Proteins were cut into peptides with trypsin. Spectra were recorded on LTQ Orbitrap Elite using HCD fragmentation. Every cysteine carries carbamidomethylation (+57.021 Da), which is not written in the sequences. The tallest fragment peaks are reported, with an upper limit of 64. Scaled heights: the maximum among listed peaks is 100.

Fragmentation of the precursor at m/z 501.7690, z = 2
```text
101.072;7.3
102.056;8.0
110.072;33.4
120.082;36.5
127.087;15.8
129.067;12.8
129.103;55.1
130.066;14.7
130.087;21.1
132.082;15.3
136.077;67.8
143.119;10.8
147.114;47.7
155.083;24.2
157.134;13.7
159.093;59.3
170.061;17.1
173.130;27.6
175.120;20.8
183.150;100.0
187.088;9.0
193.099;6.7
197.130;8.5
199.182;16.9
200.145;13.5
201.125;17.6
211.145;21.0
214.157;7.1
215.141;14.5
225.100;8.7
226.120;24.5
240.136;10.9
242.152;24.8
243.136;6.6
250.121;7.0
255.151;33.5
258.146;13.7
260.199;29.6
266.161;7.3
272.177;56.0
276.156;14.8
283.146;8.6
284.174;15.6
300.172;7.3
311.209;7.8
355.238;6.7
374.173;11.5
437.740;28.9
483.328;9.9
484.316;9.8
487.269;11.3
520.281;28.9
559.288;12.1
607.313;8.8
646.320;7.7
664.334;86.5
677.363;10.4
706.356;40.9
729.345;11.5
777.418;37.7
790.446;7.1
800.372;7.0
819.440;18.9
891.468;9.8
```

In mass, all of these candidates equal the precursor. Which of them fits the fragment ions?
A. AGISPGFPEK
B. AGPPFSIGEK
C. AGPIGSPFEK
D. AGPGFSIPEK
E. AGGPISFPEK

Answer: C

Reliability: 0.99
Annotated peaks: 101.072 a2; 102.056 immonium E; 120.082 immonium F; 129.067 b2; 129.103 y1-H2O; 130.087 y1-NH3; 147.114 y1; 226.120 b3; 258.146 y2-H2O; 276.156 y2; 374.173 internal PFE; 437.740 y8++; 520.281 y4; 607.313 y5; 646.320 y6-H2O; 664.334 y6; 777.418 y7